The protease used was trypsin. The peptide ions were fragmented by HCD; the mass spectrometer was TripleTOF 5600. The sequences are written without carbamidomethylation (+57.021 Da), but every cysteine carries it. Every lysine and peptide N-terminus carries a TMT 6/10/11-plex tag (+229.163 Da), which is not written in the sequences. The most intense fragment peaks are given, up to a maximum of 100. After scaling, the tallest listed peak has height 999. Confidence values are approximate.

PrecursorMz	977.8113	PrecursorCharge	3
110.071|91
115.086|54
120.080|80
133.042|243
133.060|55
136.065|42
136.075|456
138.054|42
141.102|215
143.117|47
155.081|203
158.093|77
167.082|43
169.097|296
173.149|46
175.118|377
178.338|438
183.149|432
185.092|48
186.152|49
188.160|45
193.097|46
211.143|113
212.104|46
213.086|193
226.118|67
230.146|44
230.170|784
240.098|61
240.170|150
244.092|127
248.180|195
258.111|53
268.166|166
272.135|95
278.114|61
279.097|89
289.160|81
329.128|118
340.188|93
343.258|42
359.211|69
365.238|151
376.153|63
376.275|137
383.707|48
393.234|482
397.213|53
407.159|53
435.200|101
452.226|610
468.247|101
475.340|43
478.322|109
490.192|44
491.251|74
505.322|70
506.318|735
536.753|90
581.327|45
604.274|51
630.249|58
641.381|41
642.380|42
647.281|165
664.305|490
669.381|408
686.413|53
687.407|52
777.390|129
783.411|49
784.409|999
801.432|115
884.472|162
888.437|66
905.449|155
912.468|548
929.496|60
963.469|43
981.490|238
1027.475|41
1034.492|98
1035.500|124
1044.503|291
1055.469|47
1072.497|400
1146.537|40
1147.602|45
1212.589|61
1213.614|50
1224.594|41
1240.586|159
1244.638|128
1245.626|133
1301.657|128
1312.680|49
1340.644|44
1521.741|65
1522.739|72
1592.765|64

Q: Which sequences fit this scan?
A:
  YIYDQCPAVAGYGPIEQLPDYNR - 99%

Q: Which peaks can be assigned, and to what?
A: 784.409 is b4, 230.170 is tag ion, 506.318 is b2, 452.226 is y3, 912.468 is b5, 664.305 is y5, 393.234 is b1, 136.075 is Imm-Y, 183.149 is internal PI-CO, 669.381 is b3, 1072.497 is b6, 175.118 is y1, 169.097 is internal PA, 1044.503 is a6, 133.042 is Imm-C(cam), 141.102 is internal PA-CO, 155.081 is internal GP, 213.086 is internal PD, 268.166 is internal PAV, 647.281 is y5-NH3, 884.472 is a5, 1240.586 is b8, 905.449 is y7, 365.238 is a1, 777.390 is y6, 1301.657 is y11, 1244.638 is y10, 244.092 is internal DQ, 1035.500 is y8 M+1, 329.128 is internal CPA, 211.143 is internal PI, 478.322 is a2, 435.200 is y3-NH3, 468.247 is internal PIEQ, 1034.492 is y8, 272.135 is y2-NH3, 340.188 is internal PIE, 279.097 is internal YD, 289.160 is y2, 158.093 is y1-NH3, 1522.739 is y13 M+1, 1521.741 is y13, 1592.765 is y14, 376.153 is internal PDY, 1212.589 is a8, 278.114 is internal YN, 407.159 is internal YDQ, 185.092 is internal PD-CO, 1055.469 is b6-NH3, 581.327 is internal PIEQL, 490.192 is internal PDYN, 641.381 is a3

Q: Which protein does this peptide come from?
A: Cytochrome b-c1 complex subunit 1, mitochondrial (UQCRC1, P31930), residues 448 to 470.